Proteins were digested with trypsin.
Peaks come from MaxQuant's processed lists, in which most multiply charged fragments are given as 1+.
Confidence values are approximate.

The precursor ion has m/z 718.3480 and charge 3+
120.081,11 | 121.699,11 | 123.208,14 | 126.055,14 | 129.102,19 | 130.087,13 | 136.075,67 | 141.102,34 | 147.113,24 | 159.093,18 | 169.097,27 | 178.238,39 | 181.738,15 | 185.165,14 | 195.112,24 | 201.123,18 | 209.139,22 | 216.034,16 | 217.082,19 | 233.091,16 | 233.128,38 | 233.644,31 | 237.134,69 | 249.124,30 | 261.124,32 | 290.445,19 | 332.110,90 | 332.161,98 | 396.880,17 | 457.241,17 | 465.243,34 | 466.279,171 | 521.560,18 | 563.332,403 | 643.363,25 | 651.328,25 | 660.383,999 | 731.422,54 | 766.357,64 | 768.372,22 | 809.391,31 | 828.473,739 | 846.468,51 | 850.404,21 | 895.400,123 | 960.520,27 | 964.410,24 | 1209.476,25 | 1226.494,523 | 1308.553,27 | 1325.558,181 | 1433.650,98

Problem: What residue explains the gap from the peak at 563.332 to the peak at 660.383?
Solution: A gap of 97.051 fits proline (P), residue mass 97.053.

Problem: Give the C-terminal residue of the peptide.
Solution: That is arginine (R).

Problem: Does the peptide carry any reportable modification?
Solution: Nope.

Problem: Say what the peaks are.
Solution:
- y4, 466.279
- y4^2, 233.644
- y5 +P, 563.332
- y6 +P, 660.383
- y7 +A, 731.422
- y8 +P, 828.473
- b2 +HV, 237.134
- b4 +LD, 465.243
- b4^2, 233.128
- b5 +W, 651.328
- b6 +D, 766.357
- b7 +E, 895.400
- b10 +SED, 1226.494
- b11 +V, 1325.558
- y6-17, 643.363
- b8-18, 964.410
- a2, 209.139
- int. PA-28, 141.102
- int. PA, 169.097
- int. PP, 195.112
- int. ES, 217.082
- int. DES, 332.110
- imm(W), 159.093

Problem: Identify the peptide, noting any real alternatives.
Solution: HVLDWDESEDVPAPPPPPR (prob. 0.99)

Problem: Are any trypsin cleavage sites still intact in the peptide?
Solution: Missed sites: 0.

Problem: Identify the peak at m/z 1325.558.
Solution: Peak m/z 1325.558 -> b11: the first 11 residues (HVLDWDESEDV), charge 1+.